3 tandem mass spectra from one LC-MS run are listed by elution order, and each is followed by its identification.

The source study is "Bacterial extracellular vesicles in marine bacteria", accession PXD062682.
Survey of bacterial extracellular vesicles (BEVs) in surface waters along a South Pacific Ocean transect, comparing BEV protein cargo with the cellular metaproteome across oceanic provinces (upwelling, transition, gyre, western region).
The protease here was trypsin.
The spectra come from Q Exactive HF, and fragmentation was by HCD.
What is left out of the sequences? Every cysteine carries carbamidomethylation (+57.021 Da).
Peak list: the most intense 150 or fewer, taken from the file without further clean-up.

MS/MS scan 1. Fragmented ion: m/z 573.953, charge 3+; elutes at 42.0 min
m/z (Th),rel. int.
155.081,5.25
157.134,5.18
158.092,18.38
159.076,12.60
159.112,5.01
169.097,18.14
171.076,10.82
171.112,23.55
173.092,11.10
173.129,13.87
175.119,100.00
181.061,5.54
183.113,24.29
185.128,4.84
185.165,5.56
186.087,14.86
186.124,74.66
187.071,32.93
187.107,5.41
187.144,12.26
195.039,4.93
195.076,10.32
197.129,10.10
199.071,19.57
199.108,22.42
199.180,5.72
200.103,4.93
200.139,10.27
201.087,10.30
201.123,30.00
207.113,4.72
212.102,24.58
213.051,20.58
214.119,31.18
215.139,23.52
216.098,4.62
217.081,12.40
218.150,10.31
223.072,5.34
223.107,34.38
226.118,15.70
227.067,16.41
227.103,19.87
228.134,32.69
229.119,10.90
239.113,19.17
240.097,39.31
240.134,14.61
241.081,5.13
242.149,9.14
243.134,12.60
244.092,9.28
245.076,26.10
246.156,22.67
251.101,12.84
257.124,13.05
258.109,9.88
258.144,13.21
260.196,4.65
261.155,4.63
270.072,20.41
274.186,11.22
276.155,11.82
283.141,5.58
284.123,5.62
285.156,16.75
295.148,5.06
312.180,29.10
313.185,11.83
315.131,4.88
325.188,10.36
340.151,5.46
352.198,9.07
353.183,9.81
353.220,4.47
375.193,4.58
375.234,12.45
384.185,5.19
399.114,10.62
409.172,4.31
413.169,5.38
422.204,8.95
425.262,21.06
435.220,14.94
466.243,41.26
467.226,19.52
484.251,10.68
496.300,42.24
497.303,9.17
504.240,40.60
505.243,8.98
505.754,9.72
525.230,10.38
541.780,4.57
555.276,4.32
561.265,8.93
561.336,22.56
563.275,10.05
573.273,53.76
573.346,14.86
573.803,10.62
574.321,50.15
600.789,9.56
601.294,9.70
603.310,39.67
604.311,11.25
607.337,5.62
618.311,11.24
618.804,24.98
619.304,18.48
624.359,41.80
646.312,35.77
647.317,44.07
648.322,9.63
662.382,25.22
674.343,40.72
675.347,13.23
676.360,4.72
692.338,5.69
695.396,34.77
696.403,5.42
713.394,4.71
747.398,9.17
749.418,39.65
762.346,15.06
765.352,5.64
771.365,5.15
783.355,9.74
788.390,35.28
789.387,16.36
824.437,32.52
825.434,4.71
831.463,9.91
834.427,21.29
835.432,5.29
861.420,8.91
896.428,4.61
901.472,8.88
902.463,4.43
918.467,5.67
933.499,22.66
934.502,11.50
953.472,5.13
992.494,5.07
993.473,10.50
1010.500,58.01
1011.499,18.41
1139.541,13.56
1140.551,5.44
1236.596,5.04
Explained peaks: y1 175.119; y2 312.180; y3 425.262; y4 496.300; y5 624.359; y6 695.396; y7 824.437; y8 953.472; y9 1010.500; y9++ 505.754; y10 1139.541; y11 1236.596; y11++ 618.804; b2 257.124; b4 484.251; y1-NH3 158.092; y2-NH3 295.148; y5-NH3 607.337; y9-H2O 992.494; y9-NH3 993.473; y10-H2O++ 561.265; b2-H2O 239.113; b2-NH3 240.097; b3-H2O 352.198; b3-NH3 353.183; b4-H2O 466.243; b4-NH3 467.226; b6-H2O 692.338; internal PEG 284.123; internal QAL 313.185; internal LNP 325.188; internal PEGE 413.169; y4 isotope 497.303; y11++ isotope 619.304; y6 isotope 696.403; y7 isotope 825.434; y9 isotope 1011.499; y10 isotope 1140.551
Matches:
1. QQLNPEGEEAQALHR (0.99)

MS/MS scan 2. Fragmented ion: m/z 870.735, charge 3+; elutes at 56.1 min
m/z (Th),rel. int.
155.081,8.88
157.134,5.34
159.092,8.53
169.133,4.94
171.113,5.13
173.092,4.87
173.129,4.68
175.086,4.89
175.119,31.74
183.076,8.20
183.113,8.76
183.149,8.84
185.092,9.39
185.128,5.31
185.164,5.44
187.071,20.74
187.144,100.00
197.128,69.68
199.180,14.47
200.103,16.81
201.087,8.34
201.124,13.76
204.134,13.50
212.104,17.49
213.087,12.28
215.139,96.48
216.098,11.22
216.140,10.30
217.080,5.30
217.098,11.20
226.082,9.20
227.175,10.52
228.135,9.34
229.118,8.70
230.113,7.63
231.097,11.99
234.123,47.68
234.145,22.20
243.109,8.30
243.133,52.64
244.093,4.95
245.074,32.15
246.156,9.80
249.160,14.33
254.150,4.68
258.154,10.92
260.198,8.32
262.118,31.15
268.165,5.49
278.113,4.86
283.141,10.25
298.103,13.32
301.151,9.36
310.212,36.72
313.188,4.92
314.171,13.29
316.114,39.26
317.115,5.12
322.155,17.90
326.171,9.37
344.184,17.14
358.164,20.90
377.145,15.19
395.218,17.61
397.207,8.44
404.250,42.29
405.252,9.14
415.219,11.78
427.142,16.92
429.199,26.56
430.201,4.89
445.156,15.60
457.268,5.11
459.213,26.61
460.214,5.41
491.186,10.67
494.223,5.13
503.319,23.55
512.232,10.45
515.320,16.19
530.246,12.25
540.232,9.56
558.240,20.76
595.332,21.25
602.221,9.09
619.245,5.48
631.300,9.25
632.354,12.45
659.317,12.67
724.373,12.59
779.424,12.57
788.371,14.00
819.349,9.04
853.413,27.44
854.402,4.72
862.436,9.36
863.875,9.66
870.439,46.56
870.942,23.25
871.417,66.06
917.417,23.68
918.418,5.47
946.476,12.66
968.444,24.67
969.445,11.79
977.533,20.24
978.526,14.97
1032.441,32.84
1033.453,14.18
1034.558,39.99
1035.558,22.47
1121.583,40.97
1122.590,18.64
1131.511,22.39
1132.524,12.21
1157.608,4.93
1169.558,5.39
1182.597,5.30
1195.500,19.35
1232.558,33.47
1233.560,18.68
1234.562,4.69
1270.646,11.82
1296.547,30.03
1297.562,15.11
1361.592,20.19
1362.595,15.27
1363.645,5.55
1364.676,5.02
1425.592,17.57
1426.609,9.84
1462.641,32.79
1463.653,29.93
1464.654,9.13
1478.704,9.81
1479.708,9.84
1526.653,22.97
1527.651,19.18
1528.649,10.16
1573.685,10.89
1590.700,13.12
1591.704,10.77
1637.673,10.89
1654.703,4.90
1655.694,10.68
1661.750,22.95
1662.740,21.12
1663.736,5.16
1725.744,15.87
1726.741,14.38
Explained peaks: y1 175.119; y2 322.155; y3 459.213; y3++ 230.113; y5 659.317; y6 788.371; y7 917.417; y8 1032.441; y9 1195.500; y10 1296.547; y11 1425.592; y12 1526.653; y13 1654.703; y14 1725.744; b2 215.139; b4 457.268; y2-CH4SO 258.154; y3-CH4SO 395.218; y5-CH4SO 595.332; y6-CH4SO 724.373; y7-CH4SO 853.413; y8-CH4SO 968.444; y9-CH4SO 1131.511; y10-CH4SO 1232.558; y11-CH4SO 1361.592; y12-CH4SO 1462.641; y13-CH4SO 1590.700; y13-NH3 1637.673; y13-NH3++ 819.349; y14-CH4SO 1661.750; b2-H2O 197.128; b3-H2O 310.212; a2 187.144; internal AQT-H2O 283.141; internal EAD-H2O 298.103; internal AQT 301.151; internal IAQ 313.188; internal LEA 314.171; internal EAD 316.114; internal TLE-H2O 326.171; internal TLE 344.184; internal DEI 358.164; internal TLEA 415.219; internal LEAD 429.199; internal EADE 445.156; b2 isotope 216.140; internal EAD isotope 317.115; internal LEAD isotope 430.201; y3 isotope 460.214; y7 isotope 918.418; y8-CH4SO isotope 969.445; y8 isotope 1033.453; y9-CH4SO isotope 1132.524; y10-CH4SO isotope 1233.560; y10-CH4SO 2nd isotope 1234.562; y10 isotope 1297.562; y11-CH4SO isotope 1362.595; y12-CH4SO isotope 1463.653; y12-CH4SO 2nd isotope 1464.654; y12 isotope 1527.651; y12 2nd isotope 1528.649; y13-CH4SO isotope 1591.704; y14-CH4SO isotope 1662.740; y14-CH4SO 2nd isotope 1663.736; y14 isotope 1726.741
Matches:
1. ITLEADEIAQTETYDEESLHM(ox)R (0.99)

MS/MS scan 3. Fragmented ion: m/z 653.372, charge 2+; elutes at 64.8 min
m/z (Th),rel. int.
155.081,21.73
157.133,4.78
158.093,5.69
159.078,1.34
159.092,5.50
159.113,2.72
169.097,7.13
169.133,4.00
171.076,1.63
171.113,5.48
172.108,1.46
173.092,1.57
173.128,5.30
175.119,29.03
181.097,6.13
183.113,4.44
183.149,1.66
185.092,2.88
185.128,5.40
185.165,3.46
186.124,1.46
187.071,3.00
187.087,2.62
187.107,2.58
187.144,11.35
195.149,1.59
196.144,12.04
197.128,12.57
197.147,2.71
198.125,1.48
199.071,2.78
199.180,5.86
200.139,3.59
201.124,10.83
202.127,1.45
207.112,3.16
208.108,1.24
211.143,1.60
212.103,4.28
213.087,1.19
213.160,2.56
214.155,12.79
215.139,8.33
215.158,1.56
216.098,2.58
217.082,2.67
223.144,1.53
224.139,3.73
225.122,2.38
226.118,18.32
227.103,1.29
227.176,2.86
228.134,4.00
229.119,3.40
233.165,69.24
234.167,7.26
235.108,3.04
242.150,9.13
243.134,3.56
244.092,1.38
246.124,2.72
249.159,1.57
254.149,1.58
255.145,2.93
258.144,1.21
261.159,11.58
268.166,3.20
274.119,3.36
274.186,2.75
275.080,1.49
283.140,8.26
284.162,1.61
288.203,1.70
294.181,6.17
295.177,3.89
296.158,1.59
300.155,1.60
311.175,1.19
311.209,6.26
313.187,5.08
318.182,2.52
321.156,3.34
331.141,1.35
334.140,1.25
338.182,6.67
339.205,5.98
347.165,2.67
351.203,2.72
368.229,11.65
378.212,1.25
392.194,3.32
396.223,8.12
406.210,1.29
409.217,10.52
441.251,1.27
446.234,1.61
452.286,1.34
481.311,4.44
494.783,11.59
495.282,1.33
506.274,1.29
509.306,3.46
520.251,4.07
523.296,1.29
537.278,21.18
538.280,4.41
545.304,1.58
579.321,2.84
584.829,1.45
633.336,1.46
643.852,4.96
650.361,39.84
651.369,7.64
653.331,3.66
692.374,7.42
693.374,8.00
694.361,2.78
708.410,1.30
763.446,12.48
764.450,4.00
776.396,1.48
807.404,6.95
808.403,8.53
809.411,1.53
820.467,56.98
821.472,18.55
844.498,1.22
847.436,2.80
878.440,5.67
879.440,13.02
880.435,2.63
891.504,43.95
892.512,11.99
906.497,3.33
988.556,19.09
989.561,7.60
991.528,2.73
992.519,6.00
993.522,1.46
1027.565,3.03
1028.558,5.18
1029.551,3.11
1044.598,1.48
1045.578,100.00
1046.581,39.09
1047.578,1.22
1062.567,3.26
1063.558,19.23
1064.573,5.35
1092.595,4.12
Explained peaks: y1 175.119; y2 338.182; y3 409.217; y4 537.278; y5 650.361; y6 763.446; y7 820.467; y8 891.504; y9 988.556; y9++ 494.783; y10 1045.578; y10++ 523.296; b2 261.159; b3 318.182; y1-NH3 158.093; y2-NH3 321.156; y3-NH3 392.194; y4-NH3 520.251; y5-NH3 633.336; y10-NH3 1028.558; a2 233.165; internal GP 155.081; internal PA 169.097; internal IG 171.113; internal LL-CO 199.180; internal AY-CO 207.112; internal LQ-CO 214.155; internal GPA 226.118; internal LL 227.176; internal AY 235.108; internal LQ 242.150; internal IGP 268.166; internal GPAG 283.140; internal LQA 313.187; internal IGPA 339.205; internal PAGLL 452.286; internal LQ-CO isotope 215.158; a2 isotope 234.167; y9++ isotope 495.282; y4 isotope 538.280; y5 isotope 651.369; y6 isotope 764.450; y7 isotope 821.472; y8 isotope 892.512; y9 isotope 989.561; y10 isotope 1046.581; y10 2nd isotope 1047.578
Matches:
1. FIGPAGLLQAYR (0.99)